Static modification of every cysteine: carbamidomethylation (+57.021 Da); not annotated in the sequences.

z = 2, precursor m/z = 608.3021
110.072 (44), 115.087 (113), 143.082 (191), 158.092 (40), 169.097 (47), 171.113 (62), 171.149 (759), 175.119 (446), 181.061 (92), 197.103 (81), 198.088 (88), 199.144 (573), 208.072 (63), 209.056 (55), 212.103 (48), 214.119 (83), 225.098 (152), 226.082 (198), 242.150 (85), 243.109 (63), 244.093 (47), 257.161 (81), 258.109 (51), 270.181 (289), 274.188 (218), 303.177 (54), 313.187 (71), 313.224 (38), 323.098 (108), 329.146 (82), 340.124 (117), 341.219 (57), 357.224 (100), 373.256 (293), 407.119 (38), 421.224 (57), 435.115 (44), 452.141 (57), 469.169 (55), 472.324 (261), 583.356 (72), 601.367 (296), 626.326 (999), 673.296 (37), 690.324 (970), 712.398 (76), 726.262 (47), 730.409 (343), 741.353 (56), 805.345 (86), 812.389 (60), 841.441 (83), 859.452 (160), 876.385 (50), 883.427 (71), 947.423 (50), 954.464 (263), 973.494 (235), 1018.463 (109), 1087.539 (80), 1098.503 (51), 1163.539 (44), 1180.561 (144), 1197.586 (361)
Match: QNNEEEVVVR (confidence 0.99)
Error: +0.4 ppm
Matched intensity: 33%
Bonds covered: 9 of 9
Observed mass: 1214.590 Da
Assigned peaks: 175.119 y1; 274.188 y2; 373.256 y3; 472.324 y4; 601.367 y5; 730.409 y6; 859.452 y7; 973.494 y8; 1087.539 y9; 243.109 b2; 158.092 y1-NH3; 257.161 y2-NH3; 583.356 y5-H2O; 712.398 y6-H2O; 841.441 y7-H2O; 421.224 y7-H2O^2; 225.098 b2-H2O; 226.082 b2-NH3; 340.124 b3-NH3; 469.169 b4-NH3; 726.262 b6-H2O

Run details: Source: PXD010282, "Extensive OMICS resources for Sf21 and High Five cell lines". Species in the dataset: Spodoptera frugiperda and Trichoplusia ni. Sample conditions: strain: Sf21; material: cells; extract: tryptic peptides, high pH reversed-phase prefractionated; method: MaxQuant Andromeda peak list, HCD FTMS. Digested with trypsin. Multiply charged fragments may be listed at their singly charged m/z, since the data were charge-deconvoluted.